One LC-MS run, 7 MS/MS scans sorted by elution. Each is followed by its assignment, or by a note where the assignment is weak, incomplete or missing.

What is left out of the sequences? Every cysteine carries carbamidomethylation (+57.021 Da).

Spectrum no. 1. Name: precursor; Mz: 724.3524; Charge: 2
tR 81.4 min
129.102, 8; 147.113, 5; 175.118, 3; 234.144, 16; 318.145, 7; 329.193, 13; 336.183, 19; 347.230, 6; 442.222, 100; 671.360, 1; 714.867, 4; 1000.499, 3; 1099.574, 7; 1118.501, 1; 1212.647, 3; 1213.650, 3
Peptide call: STFIDPDGREPGR as its M+1 isotope
Est. probability: 80%
Matched peaks: y1 at 175.118 | b3-H2O at 318.145 | y3 at 329.193 | y6 2+ at 336.183 | y8 2+ at 442.222 | y6 at 671.360 | b10 at 1118.501

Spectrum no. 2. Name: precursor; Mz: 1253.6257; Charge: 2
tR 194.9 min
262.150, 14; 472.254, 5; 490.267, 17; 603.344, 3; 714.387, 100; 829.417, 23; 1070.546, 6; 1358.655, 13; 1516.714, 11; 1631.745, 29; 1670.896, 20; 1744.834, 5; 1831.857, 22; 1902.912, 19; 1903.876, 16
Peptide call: IFASAIASLDSACQQLDPQQVSR as its M+1 isotope
Est. probability: 50%
Other candidates: IFASAIASLDSACQQIDPQQVSR as its M+1 isotope 50%
Leucine and isoleucine cannot be told apart here.
Matched peaks, assuming the first: y2 at 262.150 | b5-H2O at 472.254 | b5 at 490.267 | b6 at 603.344 | y6 at 714.387 | y7 at 829.417 | y9 at 1070.546 | y11 at 1358.655 | y13 at 1516.714 | y14 at 1631.745 | y15 at 1744.834 | y16 at 1831.857 | y17 at 1902.912

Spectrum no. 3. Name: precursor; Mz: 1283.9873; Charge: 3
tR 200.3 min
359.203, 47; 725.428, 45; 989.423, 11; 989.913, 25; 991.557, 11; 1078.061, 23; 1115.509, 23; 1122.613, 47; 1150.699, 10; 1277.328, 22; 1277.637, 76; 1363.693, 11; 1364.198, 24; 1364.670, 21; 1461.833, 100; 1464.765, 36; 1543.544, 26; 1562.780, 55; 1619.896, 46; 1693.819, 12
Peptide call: HGNKGVVSVIMPVEDMPHDAN[+0.9840]GTPVDVVLNPLGVPSR as its M+2 isotope
Est. probability: 90%
Bonds covered: 9 of 36; Organism: Pseudomonas putida; Residues the ladder does not order: H1-I10, P12-D15, P17-N21, G22-T23, P24-D26, V27-N30, P31-V34, P35-R37
Matched peaks: y3 at 359.203 | y7 at 725.428 | b10 at 991.557 | y21 2+ at 1078.061 | b11 at 1122.613 | y11 at 1150.699 | prec-H2O 3+ at 1277.328 | prec-NH3 3+ at 1277.637 | y26 2+ at 1363.693 | y26 2+ 13C at 1364.198 | y14 at 1461.833 | b15 at 1562.780 | y16 at 1619.896 | b16 at 1693.819

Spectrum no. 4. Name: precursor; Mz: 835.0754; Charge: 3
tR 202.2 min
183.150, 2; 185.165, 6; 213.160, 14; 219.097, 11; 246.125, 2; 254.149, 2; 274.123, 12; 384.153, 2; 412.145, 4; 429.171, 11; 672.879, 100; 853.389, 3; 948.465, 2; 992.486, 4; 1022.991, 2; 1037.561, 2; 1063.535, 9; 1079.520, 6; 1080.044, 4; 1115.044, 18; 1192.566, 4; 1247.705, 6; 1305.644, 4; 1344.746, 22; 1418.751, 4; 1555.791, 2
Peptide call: LCANSGCALHLIEPISFELDDK as its M+1 isotope
Est. probability: 90%
Bonds covered: 8 of 21; Organism: Pseudomonas putida; Residues the ladder does not order: L1-C2, N4-L9, P14-I15, S16-K22
Matched peaks: a2 at 246.125 | b2 at 274.123 | y7 at 853.389 | y8-H2O at 948.465 | y9 at 1063.535 | y19 2+ at 1079.520 | y20 2+ at 1115.044 | y10 at 1192.566 | y11 at 1305.644 | y12 at 1418.751 | y13 at 1555.791

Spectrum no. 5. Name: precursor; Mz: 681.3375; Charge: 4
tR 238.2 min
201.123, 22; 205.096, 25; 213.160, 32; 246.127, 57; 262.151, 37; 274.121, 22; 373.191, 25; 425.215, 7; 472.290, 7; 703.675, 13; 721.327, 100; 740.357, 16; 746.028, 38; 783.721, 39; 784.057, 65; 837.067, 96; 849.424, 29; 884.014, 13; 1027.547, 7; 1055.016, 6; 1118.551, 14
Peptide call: VLCLQEDSADRVIEMLKGAMAESR as its M+1 isotope
Est. probability: 85%
Bonds covered: 6 of 23; Organism: Pseudomonas putida; Residues the ladder does not order: V1-L2, Q5-L16, G18-E22, S23-R24
Matched peaks: b2 at 213.160 | int(LC-CO) at 246.127 | y2 at 262.151 | int(LC) at 274.121 | b3 at 373.191 | y8 2+ at 425.215 | y7 at 721.327 | y20 3+ at 746.028 | y21 3+ at 783.721 | y21 3+ 13C at 784.057 | y22 3+ at 837.067 | y8 at 849.424

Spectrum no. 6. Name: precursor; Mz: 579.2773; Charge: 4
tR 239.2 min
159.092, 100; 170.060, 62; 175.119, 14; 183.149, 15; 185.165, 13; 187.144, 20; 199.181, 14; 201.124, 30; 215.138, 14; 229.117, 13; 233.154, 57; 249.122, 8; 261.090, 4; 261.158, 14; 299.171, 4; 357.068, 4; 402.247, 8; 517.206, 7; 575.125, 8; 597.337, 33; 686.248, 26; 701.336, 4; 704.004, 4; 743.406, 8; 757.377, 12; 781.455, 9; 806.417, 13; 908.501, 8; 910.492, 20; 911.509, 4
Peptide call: WDYHTPIEETMEALHDVVK as its M+1 isotope
Est. probability: 60%
Matched peaks: imm W at 159.092 | y7 3+ at 261.158 | y5 2+ at 299.171 | int(DYHT) at 517.206 | y5 at 597.337 | y13 2+ at 757.377 | y7 at 781.455 | y8 at 910.492

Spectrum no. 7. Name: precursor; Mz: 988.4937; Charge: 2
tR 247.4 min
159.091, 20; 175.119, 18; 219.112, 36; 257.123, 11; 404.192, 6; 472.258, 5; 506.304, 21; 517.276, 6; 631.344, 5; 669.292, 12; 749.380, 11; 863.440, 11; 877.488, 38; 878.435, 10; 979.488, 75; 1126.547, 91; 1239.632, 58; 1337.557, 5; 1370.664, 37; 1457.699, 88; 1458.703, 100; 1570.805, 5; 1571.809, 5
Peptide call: FAANLSMLFTEQDFLAR as its M+2 isotope
Est. probability: 99%
Bonds covered: 10 of 16; Organism: Pseudomonas putida; Residues the ladder does not order: F1-A2, A3-N4, E11-D13, F14-A16
Matched peaks: y1 at 175.119 | b2 at 219.112 | int(AAN) at 257.123 | b4 at 404.192 | y4 at 506.304 | b5 at 517.276 | y7 at 878.435 | y8 at 979.488 | y9 at 1126.547 | y10 at 1239.632 | y11 at 1370.664 | y12 at 1457.699 | y12 13C at 1458.703 | y13 at 1570.805 | y13 13C at 1571.809

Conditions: Derived from Pseudomonas putida KT2440. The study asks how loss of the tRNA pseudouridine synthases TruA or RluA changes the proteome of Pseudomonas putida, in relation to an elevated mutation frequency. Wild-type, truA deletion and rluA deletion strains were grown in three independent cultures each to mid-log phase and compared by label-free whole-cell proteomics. Sample details: strain: PaW85 (KT2440 isogenic); material: whole cells; genotype: truA deletion; medium: M9 glucose + casamino acids; time: mid-log phase. The digest was prepared with trypsin. Recorded on LTQ Orbitrap XL.